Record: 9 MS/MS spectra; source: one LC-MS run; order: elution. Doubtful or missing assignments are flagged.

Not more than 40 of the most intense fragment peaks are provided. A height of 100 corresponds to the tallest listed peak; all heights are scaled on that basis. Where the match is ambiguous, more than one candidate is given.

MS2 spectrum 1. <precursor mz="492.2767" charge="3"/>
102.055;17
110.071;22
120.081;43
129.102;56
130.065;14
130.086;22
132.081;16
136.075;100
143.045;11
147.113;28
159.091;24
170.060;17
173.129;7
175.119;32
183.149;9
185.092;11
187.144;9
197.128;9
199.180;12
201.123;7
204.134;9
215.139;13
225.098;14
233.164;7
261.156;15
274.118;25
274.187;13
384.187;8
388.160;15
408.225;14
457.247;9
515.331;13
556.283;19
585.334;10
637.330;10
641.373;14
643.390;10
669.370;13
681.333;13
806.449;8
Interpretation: (cam)-RGEVGIYQVQLR
Match confidence: 0.30
Other contenders: other (prob. 0.70)
Assignments: 136.075 is immonium Y, 175.119 is y1, 556.283 is b5, 102.055 is immonium E, 641.373 is a6, 669.370 is b6, 515.331 is y4, 643.390 is y5, 806.449 is y6

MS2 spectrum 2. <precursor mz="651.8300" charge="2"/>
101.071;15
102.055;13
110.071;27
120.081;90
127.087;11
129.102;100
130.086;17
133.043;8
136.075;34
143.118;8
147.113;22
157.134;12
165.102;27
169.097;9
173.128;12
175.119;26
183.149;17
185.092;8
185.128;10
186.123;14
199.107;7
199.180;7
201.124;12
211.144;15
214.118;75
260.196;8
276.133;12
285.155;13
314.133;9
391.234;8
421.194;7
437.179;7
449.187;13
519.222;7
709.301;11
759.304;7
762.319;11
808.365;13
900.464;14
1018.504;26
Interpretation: (cam)-VGAPLVC(cam)C(cam)EIK
Match confidence: 0.70
Other contenders: other (prob. 0.30)
Assignments: 129.102 is a1, 214.118 is b2, 1018.504 is y8, 147.113 is y1, 130.086 is y1-NH3, 186.123 is a2, 808.365 is y6, 102.055 is immonium E, 285.155 is b3, 709.301 is y5, 260.196 is y2, 133.043 is immonium C(cam)

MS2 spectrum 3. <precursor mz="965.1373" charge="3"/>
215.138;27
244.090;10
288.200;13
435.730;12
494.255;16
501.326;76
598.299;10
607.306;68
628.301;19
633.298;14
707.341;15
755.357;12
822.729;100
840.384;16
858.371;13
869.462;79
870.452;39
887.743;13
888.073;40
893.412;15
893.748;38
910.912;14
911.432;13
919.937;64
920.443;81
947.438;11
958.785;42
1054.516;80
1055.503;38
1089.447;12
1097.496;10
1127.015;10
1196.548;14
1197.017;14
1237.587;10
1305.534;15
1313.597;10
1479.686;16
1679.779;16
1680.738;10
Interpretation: TLPN(deam)GRDALDGPAAEAEPEHSFDGLRR picked at isotope +1
Match confidence: 0.90
Modifications: deamidation on N4 | Protein's organism: Homo sapiens
Assignments: 920.443 is y17++ 13C, 1054.516 is b10, 501.326 is y4, 607.306 is y10++, 919.937 is y17++, 958.785 is parent-H2O+++, 893.748 is y25+++ 13C, 215.138 is b2, 494.255 is y8++, 1479.686 is b15, 1679.779 is b17, 840.384 is b17++, 707.341 is y12++, 893.412 is y25+++, 1196.548 is b23++, 911.432 is y17-NH3++, 755.357 is b7, 598.299 is y10-H2O++, 1127.015 is y21++

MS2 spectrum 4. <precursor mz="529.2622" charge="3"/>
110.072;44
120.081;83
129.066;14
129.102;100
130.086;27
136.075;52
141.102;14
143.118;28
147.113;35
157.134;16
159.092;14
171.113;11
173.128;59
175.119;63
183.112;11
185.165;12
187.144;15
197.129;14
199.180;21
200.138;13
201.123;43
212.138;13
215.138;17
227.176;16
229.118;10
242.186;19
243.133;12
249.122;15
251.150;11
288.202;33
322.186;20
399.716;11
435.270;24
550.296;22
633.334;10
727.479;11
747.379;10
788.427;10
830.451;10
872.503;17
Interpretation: unassigned

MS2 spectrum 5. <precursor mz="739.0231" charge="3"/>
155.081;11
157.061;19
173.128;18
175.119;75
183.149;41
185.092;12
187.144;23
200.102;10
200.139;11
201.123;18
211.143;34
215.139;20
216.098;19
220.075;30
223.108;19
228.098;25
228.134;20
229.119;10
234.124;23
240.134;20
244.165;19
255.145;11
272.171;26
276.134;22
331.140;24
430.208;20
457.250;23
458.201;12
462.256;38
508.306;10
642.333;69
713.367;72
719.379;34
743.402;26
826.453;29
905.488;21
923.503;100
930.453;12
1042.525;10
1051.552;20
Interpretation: AGPSYAVC(cam)EVEGAPLAGQGQPR picked at isotope +1
Match confidence: 0.90
Modifications: carbamidomethylation on C8 | Protein's organism: Homo sapiens
Assignments: 923.503 is y9, 175.119 is y1, 713.367 is y7, 642.333 is y6, 183.149 is internal PL-CO, 462.256 is y9++, 211.143 is internal PL, 826.453 is y8, 272.171 is y2, 331.140 is internal AVC(cam), 457.250 is y4, 1051.552 is y11, 201.123 is internal EV-CO, 185.092 is internal PS, 458.201 is b5-H2O, 255.145 is y2-NH3, 155.081 is internal GP, 229.119 is internal EV

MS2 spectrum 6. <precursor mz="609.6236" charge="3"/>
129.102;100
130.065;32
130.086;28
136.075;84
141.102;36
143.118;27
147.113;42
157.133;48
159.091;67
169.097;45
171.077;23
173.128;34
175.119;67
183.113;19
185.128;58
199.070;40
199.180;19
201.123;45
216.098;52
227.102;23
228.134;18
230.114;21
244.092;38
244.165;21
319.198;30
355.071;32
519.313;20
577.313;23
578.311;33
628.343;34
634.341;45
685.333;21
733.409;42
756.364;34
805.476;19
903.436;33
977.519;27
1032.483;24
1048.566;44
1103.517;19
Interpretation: (cam)-GENSWFSTQVDTVATK
Match confidence: 0.35
Other contenders: other (prob. 0.65)
Assignments: 129.102 is y1-H2O, 159.091 is immonium W, 216.098 is a2, 634.341 is y6, 201.123 is y4-NH3++, 147.113 is y1, 733.409 is y7, 244.092 is b2, 319.198 is y3, 130.086 is y1-NH3, 519.313 is y5

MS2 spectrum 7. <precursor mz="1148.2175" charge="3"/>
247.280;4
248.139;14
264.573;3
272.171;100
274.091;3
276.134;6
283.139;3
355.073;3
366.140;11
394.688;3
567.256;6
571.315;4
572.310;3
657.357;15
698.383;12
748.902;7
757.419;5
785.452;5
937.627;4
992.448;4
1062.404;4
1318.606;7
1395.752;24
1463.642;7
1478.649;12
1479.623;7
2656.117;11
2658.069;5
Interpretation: (cam)-AFQYVETHGEVC(cam)PANWTPDSPTIKPSPAASK
Match confidence: 0.30
Other contenders: other (prob. 0.70)
Assignments: 1395.752 is y14, 657.357 is y7, 248.139 is a2, 698.383 is y14++, 1478.649 is b12, 748.902 is y15++, 1318.606 is b11, 567.256 is b4, 276.134 is b2, 785.452 is y8, 283.139 is internal PAN

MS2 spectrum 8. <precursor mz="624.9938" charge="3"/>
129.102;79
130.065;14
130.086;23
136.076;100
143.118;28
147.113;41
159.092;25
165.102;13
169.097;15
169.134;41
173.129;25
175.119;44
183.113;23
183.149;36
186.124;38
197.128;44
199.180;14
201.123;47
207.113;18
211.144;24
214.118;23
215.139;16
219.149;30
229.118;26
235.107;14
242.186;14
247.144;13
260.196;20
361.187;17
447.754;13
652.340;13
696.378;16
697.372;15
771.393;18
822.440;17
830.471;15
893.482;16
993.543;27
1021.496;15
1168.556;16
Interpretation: VFNVFC(cam)LYGNVEK(cam)VK
Match confidence: 0.30
Other contenders: VFNVFC(cam)LYGNVE(cam)KVK (prob. 0.10); other (prob. 0.60)
Assignments for the leading candidate: 136.076 is immonium Y, 129.102 is y1-H2O, 147.113 is y1, 219.149 is a2, 993.543 is y8, 130.086 is y1-NH3, 361.187 is b3, 830.471 is y7, 247.144 is b2

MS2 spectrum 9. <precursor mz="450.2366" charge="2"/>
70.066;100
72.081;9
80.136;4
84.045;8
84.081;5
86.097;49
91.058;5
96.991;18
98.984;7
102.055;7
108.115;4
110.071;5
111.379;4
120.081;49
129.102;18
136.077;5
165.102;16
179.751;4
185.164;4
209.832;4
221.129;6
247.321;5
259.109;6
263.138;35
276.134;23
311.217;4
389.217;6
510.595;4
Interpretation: KHIEDEK picked at isotope +1
Match confidence: 0.35
Other contenders: other (prob. 0.65)
Assignments: 86.097 is immonium L/I, 129.102 is y1-H2O, 84.045 is immonium E-H2O, 102.055 is immonium E, 84.081 is immonium K-NH3, 110.071 is immonium H

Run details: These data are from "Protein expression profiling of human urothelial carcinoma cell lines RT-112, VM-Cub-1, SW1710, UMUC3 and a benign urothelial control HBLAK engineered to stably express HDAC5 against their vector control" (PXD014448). Sample organism: Homo sapiens. The study examines how stable lentiviral overexpression of HDAC5 changes the proteome of four urothelial carcinoma cell lines (RT112, VM-Cub-1, SW1710, UM-UC-3), each compared with its vector-only control. A benign immortalized urothelial cell line (HBLAK) with vector only was included as a non-cancerous reference. Sample conditions: strain: HBLAK; material: cultured cells; genotype: empty vector control; health: benign urothelial; medium: CnT-Prime epithelial culture medium. Proteolytic enzyme: trypsin. Measured on Q Exactive (HCD).